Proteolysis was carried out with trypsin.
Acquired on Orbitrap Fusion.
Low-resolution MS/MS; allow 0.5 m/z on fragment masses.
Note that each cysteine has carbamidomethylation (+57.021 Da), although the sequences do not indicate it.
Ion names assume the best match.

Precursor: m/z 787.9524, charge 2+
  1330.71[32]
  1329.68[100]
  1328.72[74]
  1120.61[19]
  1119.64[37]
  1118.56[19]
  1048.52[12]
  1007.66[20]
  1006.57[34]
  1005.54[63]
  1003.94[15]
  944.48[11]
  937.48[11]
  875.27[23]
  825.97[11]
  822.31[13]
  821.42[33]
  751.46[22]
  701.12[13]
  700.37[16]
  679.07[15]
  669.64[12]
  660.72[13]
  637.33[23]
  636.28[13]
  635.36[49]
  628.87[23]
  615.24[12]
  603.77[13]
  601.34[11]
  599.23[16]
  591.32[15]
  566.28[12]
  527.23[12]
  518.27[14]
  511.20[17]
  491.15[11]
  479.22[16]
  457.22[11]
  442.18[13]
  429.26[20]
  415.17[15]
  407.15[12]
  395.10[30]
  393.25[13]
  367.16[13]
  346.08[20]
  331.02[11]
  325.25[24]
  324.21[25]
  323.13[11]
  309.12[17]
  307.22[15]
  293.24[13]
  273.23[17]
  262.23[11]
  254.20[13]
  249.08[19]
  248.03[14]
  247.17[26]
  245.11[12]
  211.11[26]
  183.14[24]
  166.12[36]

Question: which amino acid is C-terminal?
Arginine (R).

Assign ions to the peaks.
y2 262.23, y5 635.36, y7 821.42, y9 1005.54, y10 1118.56, y12 1328.72, b2 247.17, b4 457.22, y2-NH3 245.11, a4 429.26, y5+i 636.28, y7+i 822.31, y9+i 1006.57

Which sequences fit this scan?
VM(+15.99)PLIALADFIISR (0.99)

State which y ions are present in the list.
y2, y5, y7, y9, y10 and y12.

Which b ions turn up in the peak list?
b2 and b4.

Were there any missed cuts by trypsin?
The peptide contains none.